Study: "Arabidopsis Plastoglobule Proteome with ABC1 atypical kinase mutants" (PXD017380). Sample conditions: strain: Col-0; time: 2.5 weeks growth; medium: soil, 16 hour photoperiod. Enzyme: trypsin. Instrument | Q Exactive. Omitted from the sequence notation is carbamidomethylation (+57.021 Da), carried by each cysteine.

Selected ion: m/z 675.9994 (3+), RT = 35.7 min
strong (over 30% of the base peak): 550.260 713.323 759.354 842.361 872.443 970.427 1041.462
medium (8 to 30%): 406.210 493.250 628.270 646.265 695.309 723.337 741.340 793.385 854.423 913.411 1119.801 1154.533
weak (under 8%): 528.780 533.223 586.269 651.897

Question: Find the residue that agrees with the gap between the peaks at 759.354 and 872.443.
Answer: A residue mass of 113.084, that of leucine or isoleucine (L/I), matches the observed gap of 113.089.

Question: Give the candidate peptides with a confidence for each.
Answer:
#1 TAEQDTIILAGAEYGSGSSR, firm

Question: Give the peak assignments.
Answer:
- y4, 406.210
- y6-NH3, 533.223
- y6, 550.260
- b6-H2O, 628.270
- b6, 646.265
- y7-H2O, 695.309
- y7, 713.323
- b7-H2O, 741.340
- b7, 759.354
- y8, 842.361
- b8-H2O, 854.423
- b8, 872.443
- y9, 913.411
- y10, 970.427
- y11, 1041.462
- y12, 1154.533

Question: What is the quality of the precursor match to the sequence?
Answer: Calculation gives m/z 675.9956, hence an error of +5.6 ppm.